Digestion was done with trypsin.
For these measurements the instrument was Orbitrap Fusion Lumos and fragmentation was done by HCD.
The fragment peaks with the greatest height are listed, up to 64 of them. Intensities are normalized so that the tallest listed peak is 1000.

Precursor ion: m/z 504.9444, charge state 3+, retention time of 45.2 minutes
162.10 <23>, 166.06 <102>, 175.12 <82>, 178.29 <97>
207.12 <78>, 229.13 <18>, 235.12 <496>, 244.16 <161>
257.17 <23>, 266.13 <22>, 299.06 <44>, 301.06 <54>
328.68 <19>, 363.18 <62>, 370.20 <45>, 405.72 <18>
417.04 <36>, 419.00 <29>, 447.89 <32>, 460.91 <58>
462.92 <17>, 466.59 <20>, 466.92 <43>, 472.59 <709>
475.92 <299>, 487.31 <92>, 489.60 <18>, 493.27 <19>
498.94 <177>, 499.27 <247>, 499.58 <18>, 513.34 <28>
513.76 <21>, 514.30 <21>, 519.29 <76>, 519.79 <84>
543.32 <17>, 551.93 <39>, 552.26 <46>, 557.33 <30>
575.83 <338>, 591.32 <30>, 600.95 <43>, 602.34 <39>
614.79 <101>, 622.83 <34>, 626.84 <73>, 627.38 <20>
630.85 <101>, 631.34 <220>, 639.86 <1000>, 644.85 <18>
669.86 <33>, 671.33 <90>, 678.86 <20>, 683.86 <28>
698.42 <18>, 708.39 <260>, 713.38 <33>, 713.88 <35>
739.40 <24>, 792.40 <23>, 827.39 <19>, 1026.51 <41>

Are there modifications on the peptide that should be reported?
None to report.

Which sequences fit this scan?
PHQLNIAHDVGRR 99%

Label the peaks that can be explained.
175.12 is y1; 207.12 is a2; 235.12 is b2; 244.16 is y4++; 266.13 is HQ internal; 363.18 is b3; 370.20 is y6++; 405.72 is y7++; 472.59 is y12+++; 487.31 is y4; 498.94 is prec-H2O+++; 499.27 is prec-NH3+++; 513.76 is b9++; 519.29 is y9++; 519.79 is y9++ 13C; 575.83 is y10++; 602.34 is y5; 630.85 is y11-H2O++; 631.34 is y11-NH3++; 639.86 is y11++; 669.86 is b12++; 708.39 is y12++; 739.40 is y6; 1026.51 is b9